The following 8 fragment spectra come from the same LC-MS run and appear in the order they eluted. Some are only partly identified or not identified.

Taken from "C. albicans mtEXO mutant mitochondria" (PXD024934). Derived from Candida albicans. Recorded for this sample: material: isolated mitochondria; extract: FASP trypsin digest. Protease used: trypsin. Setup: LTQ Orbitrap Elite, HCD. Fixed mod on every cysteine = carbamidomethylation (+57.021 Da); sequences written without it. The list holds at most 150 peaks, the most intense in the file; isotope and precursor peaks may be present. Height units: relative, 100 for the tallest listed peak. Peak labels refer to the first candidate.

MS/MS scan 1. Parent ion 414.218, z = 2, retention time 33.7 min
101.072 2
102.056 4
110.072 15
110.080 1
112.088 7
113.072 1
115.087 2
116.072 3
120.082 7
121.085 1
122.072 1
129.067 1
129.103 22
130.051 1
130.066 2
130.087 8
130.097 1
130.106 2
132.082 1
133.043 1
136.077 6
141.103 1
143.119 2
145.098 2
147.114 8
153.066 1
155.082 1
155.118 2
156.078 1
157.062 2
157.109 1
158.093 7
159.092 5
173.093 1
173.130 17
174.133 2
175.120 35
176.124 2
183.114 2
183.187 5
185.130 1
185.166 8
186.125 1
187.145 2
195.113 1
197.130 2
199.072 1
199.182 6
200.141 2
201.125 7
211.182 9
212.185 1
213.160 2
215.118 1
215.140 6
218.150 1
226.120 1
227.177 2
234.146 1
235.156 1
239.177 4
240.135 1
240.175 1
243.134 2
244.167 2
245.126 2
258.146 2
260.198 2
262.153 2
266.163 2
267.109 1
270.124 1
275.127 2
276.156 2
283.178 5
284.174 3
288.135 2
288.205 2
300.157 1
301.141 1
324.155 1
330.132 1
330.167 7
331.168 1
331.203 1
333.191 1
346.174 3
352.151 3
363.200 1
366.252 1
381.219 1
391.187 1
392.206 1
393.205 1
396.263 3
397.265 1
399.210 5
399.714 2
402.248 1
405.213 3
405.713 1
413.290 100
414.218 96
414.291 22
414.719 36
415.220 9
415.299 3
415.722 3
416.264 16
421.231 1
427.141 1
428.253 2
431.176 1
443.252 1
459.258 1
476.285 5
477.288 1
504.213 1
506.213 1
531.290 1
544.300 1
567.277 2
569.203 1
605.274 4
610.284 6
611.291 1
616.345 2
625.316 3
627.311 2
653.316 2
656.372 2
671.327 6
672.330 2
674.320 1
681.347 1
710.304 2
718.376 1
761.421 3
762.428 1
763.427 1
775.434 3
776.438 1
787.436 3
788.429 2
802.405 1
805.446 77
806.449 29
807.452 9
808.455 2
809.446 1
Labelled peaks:
y1: 175.120
y2: 262.153
y3: 363.200
y4: 476.285
y5: 627.311
b2: 201.125
b3: 352.151
b6: 653.316
y1-H2O: 157.109
y1-NH3: 158.093
y2-NH3: 245.126
y3-NH3: 346.174
y4-NH3: 459.258
y5-NH3: 610.284
b2-H2O: 183.114
a2: 173.130
a3: 324.155
a6: 625.316
precursor-H2O++: 405.213
precursor++: 414.218
imm. R-NH3: 112.088
a2 isotope: 174.133
y1 isotope: 176.124
precursor-H2O++ isotope: 405.713
precursor++ isotope: 414.719
precursor++ 2nd isotope: 415.220
precursor++ 3rd isotope: 415.722
y4 isotope: 477.288
y5-NH3 isotope: 611.291
Top candidate: SIEITSR with a sodium ion in place of a proton (+21.982 Da); the site is not settled, 90%
Protein's organism: Candida albicans; Precursor neutral mass: 826.421 Da

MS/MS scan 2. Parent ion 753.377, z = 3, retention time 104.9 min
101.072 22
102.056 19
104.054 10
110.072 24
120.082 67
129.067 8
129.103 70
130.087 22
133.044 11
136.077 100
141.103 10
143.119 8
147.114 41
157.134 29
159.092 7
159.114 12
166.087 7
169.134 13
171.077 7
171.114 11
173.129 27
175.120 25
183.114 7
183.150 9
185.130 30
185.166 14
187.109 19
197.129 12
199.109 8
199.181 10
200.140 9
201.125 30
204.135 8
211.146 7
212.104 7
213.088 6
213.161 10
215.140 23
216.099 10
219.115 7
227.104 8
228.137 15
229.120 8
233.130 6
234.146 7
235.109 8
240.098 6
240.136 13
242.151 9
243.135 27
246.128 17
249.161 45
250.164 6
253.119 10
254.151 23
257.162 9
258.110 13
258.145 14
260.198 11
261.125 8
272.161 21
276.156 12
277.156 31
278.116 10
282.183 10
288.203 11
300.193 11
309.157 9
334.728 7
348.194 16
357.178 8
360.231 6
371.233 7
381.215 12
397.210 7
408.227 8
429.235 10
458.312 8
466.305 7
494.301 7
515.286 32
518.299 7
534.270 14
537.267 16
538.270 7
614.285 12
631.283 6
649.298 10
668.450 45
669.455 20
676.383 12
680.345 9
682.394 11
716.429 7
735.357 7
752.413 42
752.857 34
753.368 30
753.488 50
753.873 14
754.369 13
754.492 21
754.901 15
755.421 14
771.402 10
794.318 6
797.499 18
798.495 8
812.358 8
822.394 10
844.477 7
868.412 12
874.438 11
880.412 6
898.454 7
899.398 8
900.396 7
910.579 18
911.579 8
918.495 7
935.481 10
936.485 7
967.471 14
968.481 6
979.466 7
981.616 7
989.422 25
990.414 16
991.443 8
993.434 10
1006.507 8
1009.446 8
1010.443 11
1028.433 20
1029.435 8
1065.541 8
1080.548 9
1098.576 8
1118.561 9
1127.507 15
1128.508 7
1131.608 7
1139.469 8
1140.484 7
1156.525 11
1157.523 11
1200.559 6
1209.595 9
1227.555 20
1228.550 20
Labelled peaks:
y1: 147.114
y2: 234.146
y3: 397.210
y3++: 199.109
y4: 534.270
y5: 649.298
y6: 812.358
y7: 899.398
y8: 1028.433
y9: 1127.507
b2: 185.130
b3: 272.161
b10: 1131.608
y1-H2O: 129.103
y1-NH3: 130.087
y5-H2O: 631.283
b3-H2O: 254.151
b5-H2O: 466.305
a2: 157.134
internal SIV-H2O: 282.183
internal SIV: 300.193
internal VQE: 357.178
internal ASIV: 371.233
internal IVES: 429.235
imm. Q: 101.072
imm. E: 102.056
imm. H: 110.072
imm. Y: 136.077
y7 isotope: 900.396
y8 isotope: 1029.435
y9 isotope: 1128.508
Top candidate: LASIVQEYNIVESYN(deam)HYSK, 99%
Explained intensity: 27%; Protein's organism: Candida albicans; Precursor neutral mass: 2257.109 Da

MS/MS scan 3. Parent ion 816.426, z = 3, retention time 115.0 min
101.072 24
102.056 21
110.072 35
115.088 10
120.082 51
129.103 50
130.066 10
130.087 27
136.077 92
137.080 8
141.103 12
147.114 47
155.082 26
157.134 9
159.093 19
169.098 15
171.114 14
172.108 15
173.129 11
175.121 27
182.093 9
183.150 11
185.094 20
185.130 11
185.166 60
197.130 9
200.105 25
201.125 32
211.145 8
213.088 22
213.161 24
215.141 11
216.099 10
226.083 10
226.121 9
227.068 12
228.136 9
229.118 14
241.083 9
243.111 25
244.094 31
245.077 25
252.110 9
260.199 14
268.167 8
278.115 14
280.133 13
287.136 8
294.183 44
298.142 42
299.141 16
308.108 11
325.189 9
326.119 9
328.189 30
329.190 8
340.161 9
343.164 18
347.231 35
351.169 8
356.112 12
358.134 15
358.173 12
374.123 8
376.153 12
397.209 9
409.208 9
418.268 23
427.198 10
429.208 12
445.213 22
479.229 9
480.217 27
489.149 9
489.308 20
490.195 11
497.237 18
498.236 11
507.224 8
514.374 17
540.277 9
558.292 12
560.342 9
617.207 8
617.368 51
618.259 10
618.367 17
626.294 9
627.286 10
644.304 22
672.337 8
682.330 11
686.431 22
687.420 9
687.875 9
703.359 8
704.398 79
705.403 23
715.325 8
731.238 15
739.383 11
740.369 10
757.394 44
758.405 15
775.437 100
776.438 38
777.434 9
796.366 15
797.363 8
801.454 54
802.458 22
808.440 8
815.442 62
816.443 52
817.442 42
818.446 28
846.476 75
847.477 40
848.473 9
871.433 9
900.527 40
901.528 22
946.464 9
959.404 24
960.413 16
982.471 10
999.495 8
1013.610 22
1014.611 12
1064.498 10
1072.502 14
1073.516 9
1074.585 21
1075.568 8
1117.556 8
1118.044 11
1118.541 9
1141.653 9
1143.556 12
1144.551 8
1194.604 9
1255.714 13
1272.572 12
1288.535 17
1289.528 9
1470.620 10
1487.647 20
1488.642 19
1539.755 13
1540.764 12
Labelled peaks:
y1: 147.114
y2: 294.183
y3: 409.208
y4++: 298.142
y5: 682.330
y6: 796.366
y7++: 480.217
y8: 1072.502
y9: 1143.556
y10: 1272.572
y13: 1539.755
y16++: 946.464
y19++: 1117.556
b2: 213.161
b3: 328.189
b13++: 687.875
y1-H2O: 129.103
y1-NH3: 130.087
a2: 185.166
internal PGL: 268.167
internal DIN: 343.164
internal PGLE: 397.209
imm. E: 102.056
imm. H: 110.072
imm. F: 120.082
imm. Y: 136.077
imm. W: 159.093
imm. Y isotope: 137.080
b3 isotope: 329.190
y6 isotope: 797.363
y9 isotope: 1144.551
y13 isotope: 1540.764
Top candidate: LVDINHSKPGLEAIYNSWDFK at M+1, 45% / IVDINHSKPGLEAIYNSWDFK at M+1, 45% / LVDIN(deam)HSKPGLEAIYNSWDFK, 5%
Precursor neutral mass: 2446.256 Da (M+1 peak)

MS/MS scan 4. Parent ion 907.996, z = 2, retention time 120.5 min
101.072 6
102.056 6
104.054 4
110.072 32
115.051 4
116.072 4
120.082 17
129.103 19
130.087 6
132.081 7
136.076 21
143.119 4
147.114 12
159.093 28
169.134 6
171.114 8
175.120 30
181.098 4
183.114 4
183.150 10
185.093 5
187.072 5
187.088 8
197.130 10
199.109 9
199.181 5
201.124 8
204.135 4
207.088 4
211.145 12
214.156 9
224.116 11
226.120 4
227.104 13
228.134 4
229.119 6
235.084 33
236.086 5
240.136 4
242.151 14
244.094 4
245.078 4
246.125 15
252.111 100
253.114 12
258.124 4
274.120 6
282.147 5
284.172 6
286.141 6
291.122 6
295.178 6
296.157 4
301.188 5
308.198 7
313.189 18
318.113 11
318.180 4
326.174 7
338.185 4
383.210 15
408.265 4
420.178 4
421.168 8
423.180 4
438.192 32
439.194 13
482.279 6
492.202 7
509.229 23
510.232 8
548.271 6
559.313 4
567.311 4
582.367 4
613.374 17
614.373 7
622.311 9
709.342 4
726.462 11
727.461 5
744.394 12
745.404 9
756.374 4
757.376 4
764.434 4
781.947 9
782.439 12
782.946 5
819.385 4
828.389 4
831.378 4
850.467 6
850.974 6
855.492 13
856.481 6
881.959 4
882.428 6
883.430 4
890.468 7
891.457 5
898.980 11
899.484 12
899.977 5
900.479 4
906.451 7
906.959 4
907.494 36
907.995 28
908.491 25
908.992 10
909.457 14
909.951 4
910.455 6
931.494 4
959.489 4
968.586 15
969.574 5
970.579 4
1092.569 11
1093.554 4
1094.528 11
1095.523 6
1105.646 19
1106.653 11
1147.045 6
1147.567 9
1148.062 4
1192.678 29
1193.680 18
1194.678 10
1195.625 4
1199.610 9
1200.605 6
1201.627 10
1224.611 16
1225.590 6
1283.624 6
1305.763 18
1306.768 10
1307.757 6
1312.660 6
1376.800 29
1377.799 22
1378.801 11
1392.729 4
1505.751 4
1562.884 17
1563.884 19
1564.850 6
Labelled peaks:
y1: 175.120
y5: 613.374
y6: 726.462
y7: 855.492
y8: 968.586
y9: 1105.646
y10: 1192.678
y11: 1305.763
y12: 1376.800
y13: 1562.884
y13++: 781.947
y14++: 850.467
b2: 252.111
b3: 438.192
b4: 509.229
b5: 622.311
b6: 709.342
b8: 959.489
b10: 1201.627
b2-NH3: 235.084
b3-H2O: 420.178
b3-NH3: 421.168
b4-NH3: 492.202
b7-H2O: 828.389
a2: 224.116
a8: 931.494
precursor-NH3++: 898.980
precursor++: 907.494
internal LS-H2O: 183.114
internal LP-CO: 183.150
internal LS: 201.124
internal LP: 211.145
internal LD: 229.119
internal WA: 258.124
internal LSH: 338.185
imm. E: 102.056
imm. H: 110.072
imm. W: 159.093
b2-NH3 isotope: 236.086
b2 isotope: 253.114
b3 isotope: 439.194
b4 isotope: 510.232
y5 isotope: 614.373
y6 isotope: 727.461
y14++ isotope: 850.974
precursor-NH3++ isotope: 899.484
precursor-NH3++ 2nd isotope: 899.977
precursor-NH3++ 3rd isotope: 900.479
precursor++ isotope: 907.995
precursor++ 2nd isotope: 908.491
precursor++ 3rd isotope: 908.992
y9 isotope: 1106.653
y10 isotope: 1193.680
y10 2nd isotope: 1194.678
y11 isotope: 1306.768
y12 isotope: 1377.799
y12 2nd isotope: 1378.801
y13 isotope: 1563.884
Top candidate: NHWALSHLELPLLDR at M+1, 99%
Explained intensity: 58%; Protein's organism: Candida albicans; Precursor neutral mass: 1813.977 Da (M+1 peak)

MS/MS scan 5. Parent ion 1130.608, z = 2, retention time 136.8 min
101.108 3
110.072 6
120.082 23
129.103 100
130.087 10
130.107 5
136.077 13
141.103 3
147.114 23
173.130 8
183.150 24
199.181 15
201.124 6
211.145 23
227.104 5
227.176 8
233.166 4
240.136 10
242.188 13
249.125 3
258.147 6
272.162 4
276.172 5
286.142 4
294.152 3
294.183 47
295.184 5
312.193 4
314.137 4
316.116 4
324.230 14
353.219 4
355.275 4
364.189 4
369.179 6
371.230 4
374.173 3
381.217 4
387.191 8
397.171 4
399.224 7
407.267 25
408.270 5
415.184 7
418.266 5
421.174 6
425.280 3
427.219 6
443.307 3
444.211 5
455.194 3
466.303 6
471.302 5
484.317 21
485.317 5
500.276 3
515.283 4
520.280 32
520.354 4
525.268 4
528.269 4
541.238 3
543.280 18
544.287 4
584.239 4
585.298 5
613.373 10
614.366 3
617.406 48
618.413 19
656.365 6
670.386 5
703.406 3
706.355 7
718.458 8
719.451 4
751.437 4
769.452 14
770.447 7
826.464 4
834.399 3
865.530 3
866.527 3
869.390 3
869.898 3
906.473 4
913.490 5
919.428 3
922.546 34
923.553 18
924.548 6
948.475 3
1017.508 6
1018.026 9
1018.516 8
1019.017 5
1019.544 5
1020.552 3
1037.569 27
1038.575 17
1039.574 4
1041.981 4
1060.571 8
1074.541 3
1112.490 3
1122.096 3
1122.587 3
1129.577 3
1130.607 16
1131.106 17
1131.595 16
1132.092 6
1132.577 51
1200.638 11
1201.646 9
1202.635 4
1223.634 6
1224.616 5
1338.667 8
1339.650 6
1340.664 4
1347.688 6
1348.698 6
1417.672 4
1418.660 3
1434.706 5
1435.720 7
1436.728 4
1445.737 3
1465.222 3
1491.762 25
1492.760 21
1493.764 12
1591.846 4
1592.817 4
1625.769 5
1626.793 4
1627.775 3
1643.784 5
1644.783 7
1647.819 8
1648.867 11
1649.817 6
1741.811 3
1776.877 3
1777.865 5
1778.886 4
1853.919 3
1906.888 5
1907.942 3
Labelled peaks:
y1: 147.114
y2: 294.183
y3: 407.267
y4: 520.354
y5: 617.406
y6: 718.458
y7: 865.530
y8: 922.546
y9: 1037.569
y10: 1200.638
y11: 1347.688
y13: 1491.762
y16: 1776.877
y18++: 1017.508
b2: 227.176
b3: 355.275
b4: 484.317
b6: 670.386
b7: 769.452
b8: 826.464
b9: 913.490
b10: 1060.571
b11: 1223.634
b12: 1338.667
b15: 1643.784
b17: 1853.919
y1-H2O: 129.103
y1-NH3: 130.087
y2-H2O: 276.172
y9-H2O: 1019.544
b4-H2O: 466.303
b7-H2O: 751.437
b15-H2O: 1625.769
b15-NH3: 1626.793
a2: 199.181
precursor-NH3++: 1122.096
precursor++: 1130.607
internal PI-CO: 183.150
internal PI: 211.145
internal KE-H2O: 240.136
internal LK: 242.188
internal FT: 249.125
internal KE: 258.147
internal EGV: 286.142
internal TPI: 312.193
internal EEG: 316.116
internal PIL: 324.230
internal LKE-H2O: 353.219
internal KEE-H2O: 369.179
internal LKE: 371.230
internal KEE: 387.191
internal EEGV: 415.184
internal N(deam)GFT: 421.174
internal TPIL: 425.280
internal KEEG: 444.211
internal GSFY: 455.194
internal PILF: 471.302
internal LKEE: 500.276
imm. K: 101.108
imm. F: 120.082
imm. Y: 136.077
y1-H2O isotope: 130.107
y2 isotope: 295.184
y3 isotope: 408.270
b4 isotope: 485.317
y5 isotope: 618.413
y7 isotope: 866.527
y8 isotope: 923.553
y8 2nd isotope: 924.548
y9-H2O isotope: 1020.552
y9 isotope: 1038.575
y9 2nd isotope: 1039.574
precursor++ isotope: 1131.106
y10 isotope: 1201.646
y11 isotope: 1348.698
y13 isotope: 1492.760
y13 2nd isotope: 1493.764
b15 isotope: 1644.783
Top candidate: ILKEEGVGSFYN(deam)GFTPILFK, 99%
Explained intensity: 67%; Protein's organism: Candida albicans; Precursor neutral mass: 2259.201 Da

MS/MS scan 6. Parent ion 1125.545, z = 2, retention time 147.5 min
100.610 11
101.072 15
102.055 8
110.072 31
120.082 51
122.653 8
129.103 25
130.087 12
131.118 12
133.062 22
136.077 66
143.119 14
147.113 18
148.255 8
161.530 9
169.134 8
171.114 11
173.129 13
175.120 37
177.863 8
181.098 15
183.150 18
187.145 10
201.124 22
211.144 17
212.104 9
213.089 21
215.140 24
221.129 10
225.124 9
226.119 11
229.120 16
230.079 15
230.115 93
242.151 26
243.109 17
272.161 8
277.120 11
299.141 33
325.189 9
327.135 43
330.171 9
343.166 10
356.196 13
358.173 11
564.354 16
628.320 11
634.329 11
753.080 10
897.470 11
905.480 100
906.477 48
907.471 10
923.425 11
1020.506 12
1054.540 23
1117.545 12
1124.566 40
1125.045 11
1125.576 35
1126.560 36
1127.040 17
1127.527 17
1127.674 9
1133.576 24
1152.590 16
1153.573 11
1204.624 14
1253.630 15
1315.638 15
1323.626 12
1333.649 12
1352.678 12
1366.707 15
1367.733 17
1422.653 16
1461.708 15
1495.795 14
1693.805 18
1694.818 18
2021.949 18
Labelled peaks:
y1: 175.120
y4: 564.354
y7: 905.480
y8: 1020.506
y9: 1133.576
y10: 1204.624
y12: 1461.708
y14: 1693.805
b2: 327.135
y11-NH3: 1315.638
b12-H2O: 1422.653
a2: 299.141
imm. Q: 101.072
imm. E: 102.055
imm. Y: 136.077
y7 isotope: 906.477
y14 isotope: 1694.818
Top candidate: YYVETMEQALDPEDLIYR at M+2, 90%
Explained intensity: 32%; Protein's organism: Candida albicans; Precursor neutral mass: 2249.075 Da (M+2 peak)

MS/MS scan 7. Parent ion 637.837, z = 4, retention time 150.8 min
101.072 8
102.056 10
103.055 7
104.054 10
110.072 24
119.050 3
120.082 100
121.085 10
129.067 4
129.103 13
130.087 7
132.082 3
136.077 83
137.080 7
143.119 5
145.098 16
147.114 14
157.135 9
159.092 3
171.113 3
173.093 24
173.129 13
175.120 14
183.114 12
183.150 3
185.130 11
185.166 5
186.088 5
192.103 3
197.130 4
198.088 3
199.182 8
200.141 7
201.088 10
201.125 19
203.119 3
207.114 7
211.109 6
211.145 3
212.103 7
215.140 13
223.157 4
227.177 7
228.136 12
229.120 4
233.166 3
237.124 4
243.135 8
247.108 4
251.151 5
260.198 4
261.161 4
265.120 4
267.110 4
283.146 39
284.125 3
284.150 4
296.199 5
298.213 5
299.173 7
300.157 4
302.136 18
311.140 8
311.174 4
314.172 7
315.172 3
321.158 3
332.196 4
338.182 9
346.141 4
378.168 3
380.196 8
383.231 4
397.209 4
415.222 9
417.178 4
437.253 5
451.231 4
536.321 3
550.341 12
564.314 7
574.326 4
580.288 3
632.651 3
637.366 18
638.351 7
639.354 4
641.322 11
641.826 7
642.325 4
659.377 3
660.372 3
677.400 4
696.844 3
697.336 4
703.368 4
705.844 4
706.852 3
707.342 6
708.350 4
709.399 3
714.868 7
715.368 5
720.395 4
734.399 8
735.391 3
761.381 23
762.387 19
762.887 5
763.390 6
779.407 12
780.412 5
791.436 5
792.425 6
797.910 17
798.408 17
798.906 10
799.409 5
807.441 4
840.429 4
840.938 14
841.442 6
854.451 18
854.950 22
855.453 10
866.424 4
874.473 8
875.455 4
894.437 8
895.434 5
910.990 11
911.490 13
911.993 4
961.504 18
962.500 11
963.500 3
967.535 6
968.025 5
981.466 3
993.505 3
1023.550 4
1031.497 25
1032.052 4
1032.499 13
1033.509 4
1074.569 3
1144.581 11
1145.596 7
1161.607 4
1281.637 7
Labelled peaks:
y1: 175.120
y2: 338.182
y3: 437.253
y4: 550.341
y6: 779.407
y7: 894.437
y8: 1031.497
y9: 1144.581
y10: 1281.637
y10++: 641.322
y11++: 705.844
y13++: 797.910
y14++: 854.451
y15++: 910.990
y16++: 967.535
y17++: 1032.052
b2: 311.140
y2-NH3: 321.158
y11-H2O++: 696.844
y11-NH3++: 697.336
y17-NH3++: 1023.550
b6-H2O: 707.342
a2: 283.146
internal TA-CO: 145.098
internal LA-CO: 157.135
internal TA: 173.093
internal LA: 185.130
internal LI-CO: 199.182
internal AE: 201.088
internal DI-CO: 201.125
internal EL-CO: 215.140
internal HL-CO: 223.157
internal LI: 227.177
internal DI: 229.120
internal YT-CO: 237.124
internal EL: 243.135
internal YT-H2O: 247.108
internal HL: 251.151
internal YT: 265.120
internal EH: 267.110
internal TAE-H2O: 284.125
internal ILA: 298.213
internal TAE: 302.136
internal AEL: 314.172
internal LEH: 380.196
internal TAEL: 415.222
internal ALEH: 451.231
imm. E: 102.056
imm. H: 110.072
imm. F: 120.082
imm. Y: 136.077
imm. F isotope: 121.085
imm. Y isotope: 137.080
a2 isotope: 284.150
y10++ isotope: 641.826
y10++ 2nd isotope: 642.325
b6-H2O isotope: 708.350
y6 isotope: 780.412
y13++ isotope: 798.408
y13++ 2nd isotope: 798.906
y13++ 3rd isotope: 799.409
y14++ isotope: 854.950
y14++ 2nd isotope: 855.453
y7 isotope: 895.434
y15++ isotope: 911.490
y15++ 2nd isotope: 911.993
y8 isotope: 1032.499
y8 2nd isotope: 1033.509
Top candidate: FYTAELILALEHLHDNDIVYR at M+3, 99%
Explained intensity: 62%; Protein's organism: Candida albicans; Precursor neutral mass: 2547.319 Da (M+3 peak)

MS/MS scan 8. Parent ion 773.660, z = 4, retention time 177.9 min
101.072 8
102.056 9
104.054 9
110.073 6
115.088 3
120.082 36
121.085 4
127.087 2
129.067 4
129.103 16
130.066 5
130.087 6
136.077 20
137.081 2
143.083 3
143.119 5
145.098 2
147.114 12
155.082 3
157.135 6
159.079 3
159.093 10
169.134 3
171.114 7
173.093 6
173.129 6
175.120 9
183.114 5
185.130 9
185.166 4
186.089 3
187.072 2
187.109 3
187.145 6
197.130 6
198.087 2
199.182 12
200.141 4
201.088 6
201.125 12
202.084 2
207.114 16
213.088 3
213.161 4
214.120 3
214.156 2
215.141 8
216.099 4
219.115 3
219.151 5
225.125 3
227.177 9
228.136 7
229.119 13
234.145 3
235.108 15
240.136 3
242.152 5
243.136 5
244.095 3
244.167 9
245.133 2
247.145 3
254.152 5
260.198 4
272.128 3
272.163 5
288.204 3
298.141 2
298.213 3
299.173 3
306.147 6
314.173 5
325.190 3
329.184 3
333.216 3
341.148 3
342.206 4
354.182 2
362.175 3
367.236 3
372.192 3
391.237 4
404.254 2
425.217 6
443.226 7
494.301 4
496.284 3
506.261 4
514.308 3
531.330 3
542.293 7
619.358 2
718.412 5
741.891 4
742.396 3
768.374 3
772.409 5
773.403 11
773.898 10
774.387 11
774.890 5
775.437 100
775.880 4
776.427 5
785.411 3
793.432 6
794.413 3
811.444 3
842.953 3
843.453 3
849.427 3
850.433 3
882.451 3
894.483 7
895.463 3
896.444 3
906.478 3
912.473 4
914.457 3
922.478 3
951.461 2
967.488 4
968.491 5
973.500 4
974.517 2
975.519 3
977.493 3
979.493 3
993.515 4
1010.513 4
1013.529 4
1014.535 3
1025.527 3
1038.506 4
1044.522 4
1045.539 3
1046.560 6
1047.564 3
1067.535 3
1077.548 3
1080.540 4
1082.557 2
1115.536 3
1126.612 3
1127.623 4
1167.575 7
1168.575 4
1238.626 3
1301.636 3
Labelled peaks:
y1: 147.114
y2: 244.167
y3: 391.237
y4: 506.261
y5: 619.358
y7: 849.427
y7++: 425.217
y9: 1077.548
y19++: 1067.535
y21++: 1167.575
b2: 229.119
b3: 342.206
b5: 542.293
b8: 843.453
y1-H2O: 129.103
y1-NH3: 130.087
y17-NH3++: 973.500
a2: 201.125
imm. E: 102.056
imm. F: 120.082
imm. F isotope: 121.085
y7 isotope: 850.433
Top candidate: VELAELTSIGNSLTINKNDDLTELDFPK at M+2, 85%
Explained intensity: 20%; Protein's organism: Candida albicans; Precursor neutral mass: 3090.611 Da (M+2 peak)